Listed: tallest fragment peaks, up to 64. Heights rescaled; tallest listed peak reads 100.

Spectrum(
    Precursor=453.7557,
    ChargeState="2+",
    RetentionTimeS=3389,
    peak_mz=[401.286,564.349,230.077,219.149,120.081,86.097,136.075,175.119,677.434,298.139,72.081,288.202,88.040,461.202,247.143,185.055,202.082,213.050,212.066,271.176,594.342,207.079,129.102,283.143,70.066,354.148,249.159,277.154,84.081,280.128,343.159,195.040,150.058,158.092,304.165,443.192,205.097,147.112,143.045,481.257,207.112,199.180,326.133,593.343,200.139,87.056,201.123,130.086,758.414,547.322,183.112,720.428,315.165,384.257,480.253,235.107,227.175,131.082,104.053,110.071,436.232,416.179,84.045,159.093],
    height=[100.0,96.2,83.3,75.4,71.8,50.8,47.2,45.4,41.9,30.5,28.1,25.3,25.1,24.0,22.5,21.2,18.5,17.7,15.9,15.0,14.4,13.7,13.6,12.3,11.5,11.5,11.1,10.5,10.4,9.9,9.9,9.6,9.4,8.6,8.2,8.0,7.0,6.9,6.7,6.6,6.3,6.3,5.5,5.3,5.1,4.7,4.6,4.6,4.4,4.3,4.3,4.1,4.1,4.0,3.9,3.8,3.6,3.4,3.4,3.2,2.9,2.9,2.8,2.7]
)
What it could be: {"DNLYIIR": "99%"}
Mods: none | Chemical formula: C41H67N11O12 | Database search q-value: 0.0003 | Protein match: TonB-dependent receptor domain protein (PBR_0805, D8E0I0) | Position in protein: 423-429
Matched peaks: y3 = 401.29; y4 = 564.35; b2 = 230.08; imm(L/I) = 86.10; imm(Y) = 136.08; y1 = 175.12; y5 = 677.43; y2 = 288.20; a1 = 88.04; a2 = 202.08; b2-NH3 = 213.05; b2-H2O = 212.07; y2-NH3 = 271.18; LY-CO internal = 249.16; LY internal = 277.15; b3 = 343.16; y1-NH3 = 158.09; II-CO internal = 199.18; b3-NH3 = 326.13; imm(N) = 87.06; y4-NH3 = 547.32; a3 = 315.17; y3-NH3 = 384.26; II internal = 227.18

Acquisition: Taxon: Segatella baroniae B14. Conditions of this sample: strain: B14; material: cells; medium: M2-B. Peptides were produced with trypsin as the protease. Spectra from Q Exactive HF, fragmentation method HCD.